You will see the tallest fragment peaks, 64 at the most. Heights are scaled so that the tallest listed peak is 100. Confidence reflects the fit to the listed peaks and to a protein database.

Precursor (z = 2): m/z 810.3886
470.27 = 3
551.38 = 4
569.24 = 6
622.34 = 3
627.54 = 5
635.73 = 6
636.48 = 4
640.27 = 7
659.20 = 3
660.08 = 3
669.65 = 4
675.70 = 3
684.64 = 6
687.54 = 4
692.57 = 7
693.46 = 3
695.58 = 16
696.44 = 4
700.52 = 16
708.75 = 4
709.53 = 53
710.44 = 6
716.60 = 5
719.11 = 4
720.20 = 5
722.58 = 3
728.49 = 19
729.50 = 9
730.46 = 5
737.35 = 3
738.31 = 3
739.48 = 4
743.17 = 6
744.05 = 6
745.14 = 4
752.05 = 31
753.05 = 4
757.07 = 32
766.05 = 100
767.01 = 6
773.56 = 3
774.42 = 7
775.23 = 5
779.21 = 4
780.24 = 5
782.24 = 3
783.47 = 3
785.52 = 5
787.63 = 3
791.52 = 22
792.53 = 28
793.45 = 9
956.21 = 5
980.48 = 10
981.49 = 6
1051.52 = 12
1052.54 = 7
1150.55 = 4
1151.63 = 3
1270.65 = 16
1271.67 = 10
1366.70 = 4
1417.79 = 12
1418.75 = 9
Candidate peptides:
- GPVTDVAYSHDGAFLA [0.99]
Calculated mass: 1618.7627 Da; Explained intensity: 52%; Source protein: WD repeat-containing protein 1 (WDR1, O75083); Precursor neutral mass: 1618.763 Da; Specificity: one end was not made by the enzyme; Order taken from the database: G1-V3, T4-D5, Y8-A13
Fragment matches:
766.05 → b15(2+)
709.53 → b14(2+)
757.07 → b15-18(2+)
1270.65 → b13
700.52 → b14-18(2+)
1051.52 → y10
1417.79 → b14
1271.67 → b13 13C
980.48 → y9
1418.75 → b14 13C
640.27 → b7
1052.54 → y10 13C
569.24 → b6
981.49 → y9 13C
785.52 → b8-18
1150.55 → y11
551.38 → b6-18
1366.70 → y13
1151.63 → y11 13C
622.34 → b7-18
470.27 → b5

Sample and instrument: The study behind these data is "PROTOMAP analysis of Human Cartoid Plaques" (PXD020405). Derived from Homo sapiens. Recorded for this sample: material: carotid atherosclerotic plaque tissue; clinical group: carotid atherosclerosis; method: SDS-PAGE in-gel tryptic digest, label-free LC-MS/MS; fraction: gel band 9. Proteolysis was carried out with trypsin. The spectra were recorded with CID fragmentation. Fragments were measured at unit resolution, so match them within 0.5 m/z.